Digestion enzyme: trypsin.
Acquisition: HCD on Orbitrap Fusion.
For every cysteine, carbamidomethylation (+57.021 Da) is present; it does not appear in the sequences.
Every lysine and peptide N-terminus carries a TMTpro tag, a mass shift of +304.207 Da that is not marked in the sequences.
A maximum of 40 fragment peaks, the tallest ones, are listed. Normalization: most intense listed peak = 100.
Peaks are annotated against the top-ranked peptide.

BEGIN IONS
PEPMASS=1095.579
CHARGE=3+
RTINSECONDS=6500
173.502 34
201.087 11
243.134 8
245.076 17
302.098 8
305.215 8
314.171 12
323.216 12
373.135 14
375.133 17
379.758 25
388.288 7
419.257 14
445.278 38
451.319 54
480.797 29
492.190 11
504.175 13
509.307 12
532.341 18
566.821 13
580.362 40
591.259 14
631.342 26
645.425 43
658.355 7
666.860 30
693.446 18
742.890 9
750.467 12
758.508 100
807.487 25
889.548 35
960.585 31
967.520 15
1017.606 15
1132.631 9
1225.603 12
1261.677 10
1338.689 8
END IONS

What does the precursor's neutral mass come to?
(m/z − 1.00728) × 3 = 3283.715 Da.

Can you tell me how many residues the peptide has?
It has 25 residues.

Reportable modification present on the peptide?
No, none.

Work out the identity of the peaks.
y1+ +K 451.319
y2+ +E 580.362
y3+ +L 693.446
y4+ +G 750.467
y5+ +G 807.487
y6+ +C 967.520
y8+ +EE 1225.603
y9+ +I 1338.689
b1+ +N 419.257
b2+ +I 532.341
b3+ +L 645.425
b4+ +I 758.508
b5+ +M 889.548
b6+ +A 960.585
b7+ +G 1017.606
b8+ +D 1132.631
b9+ +E 1261.677
int. EA 201.087
int. EI 243.134
int. DE 245.076
int. GDE 302.098
int. IAE 314.171
int. AGDE 373.135
int. MAGD 375.133
intact tag 305.215

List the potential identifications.
1) NILIMAGDEASTIAEIIEECGGLEK 99%